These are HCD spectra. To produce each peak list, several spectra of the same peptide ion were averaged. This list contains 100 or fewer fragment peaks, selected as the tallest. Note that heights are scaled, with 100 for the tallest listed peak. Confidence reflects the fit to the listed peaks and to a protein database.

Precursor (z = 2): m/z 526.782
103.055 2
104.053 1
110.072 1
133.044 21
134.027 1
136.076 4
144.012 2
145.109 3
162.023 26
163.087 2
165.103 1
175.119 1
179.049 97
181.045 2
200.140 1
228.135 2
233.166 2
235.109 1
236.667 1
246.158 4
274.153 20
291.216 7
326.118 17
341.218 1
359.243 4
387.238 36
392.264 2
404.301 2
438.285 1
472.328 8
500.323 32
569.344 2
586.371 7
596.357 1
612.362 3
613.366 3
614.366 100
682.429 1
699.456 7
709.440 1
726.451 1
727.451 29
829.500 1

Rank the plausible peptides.
(itraq4)-ELINLFC(cam)
Certainty: secure
Alternative assignments: none

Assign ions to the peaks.
179.049 [y1], 326.118 [y2], 274.153 [b1], 387.238 [b2], 500.323 [b3], 614.366 [b4], 727.451 [b5], 596.357 [b4-H2O], 709.440 [b5-H2O], 246.158 [a1], 359.243 [a2], 472.328 [a3], 586.371 [a4], 699.456 [a5], 200.140 [internal IN-CO], 228.135 [internal IN], 341.218 [internal LIN], 133.044 [immonium C(cam)], 145.109 [tag ion]